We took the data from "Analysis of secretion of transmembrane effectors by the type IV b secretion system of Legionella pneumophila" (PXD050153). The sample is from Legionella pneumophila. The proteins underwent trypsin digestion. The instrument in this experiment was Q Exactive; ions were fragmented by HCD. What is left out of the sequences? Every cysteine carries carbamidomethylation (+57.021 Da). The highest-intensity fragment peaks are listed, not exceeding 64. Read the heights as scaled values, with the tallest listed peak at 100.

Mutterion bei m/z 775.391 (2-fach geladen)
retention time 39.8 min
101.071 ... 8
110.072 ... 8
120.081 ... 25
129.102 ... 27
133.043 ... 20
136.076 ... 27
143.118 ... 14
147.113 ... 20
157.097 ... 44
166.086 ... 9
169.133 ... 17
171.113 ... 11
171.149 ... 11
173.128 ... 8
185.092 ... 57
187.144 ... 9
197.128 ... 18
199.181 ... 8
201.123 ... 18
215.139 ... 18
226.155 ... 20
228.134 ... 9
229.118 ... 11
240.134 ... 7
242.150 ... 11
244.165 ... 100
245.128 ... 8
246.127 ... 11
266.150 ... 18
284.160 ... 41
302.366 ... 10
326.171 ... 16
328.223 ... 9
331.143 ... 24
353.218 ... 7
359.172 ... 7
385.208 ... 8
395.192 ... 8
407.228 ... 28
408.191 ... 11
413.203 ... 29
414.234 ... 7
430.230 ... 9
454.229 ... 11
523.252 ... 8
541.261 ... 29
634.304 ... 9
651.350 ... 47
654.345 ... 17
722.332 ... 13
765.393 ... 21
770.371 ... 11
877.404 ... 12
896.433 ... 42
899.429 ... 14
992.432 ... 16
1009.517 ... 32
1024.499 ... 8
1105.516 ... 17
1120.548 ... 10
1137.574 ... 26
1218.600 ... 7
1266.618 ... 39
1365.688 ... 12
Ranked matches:
#1 SPVEQIMNPFYPK (firm)
PTMs: none
Calculated monoisotopic mass: 1548.7647 Da
Share of listed intensity explained: 74%
Backbone bonds with an ion: 10 of 12
Peak assignments:
147.113  y1 +K
244.165  y2 +P
407.228  y3 +Y
651.350  y5 +PF
765.393  y6 +N
896.433  y7 +M
1009.517  y8 +I
1137.574  y9 +Q
1266.618  y10 +E
1365.688  y11 +V
185.092  b2 +SP
284.160  b3 +V
413.203  b4 +E
541.261  b5 +Q
654.345  b6 +I
899.429  b8 +MN
129.102  y1-H2O
226.155  y2-H2O
1120.548  y9-NH3
266.150  b3-H2O
395.192  b4-H2O
523.252  b5-H2O
157.097  a2
385.208  a4
169.133  internal PV-CO
197.128  internal PV
201.123  internal VE-CO
229.118  internal VE
242.150  internal QI
245.128  internal PF
326.171  internal PVE
359.172  internal IMN
408.191  internal PFY
454.229  internal PVEQ
101.071  imm. Q
120.081  imm. F
136.076  imm. Y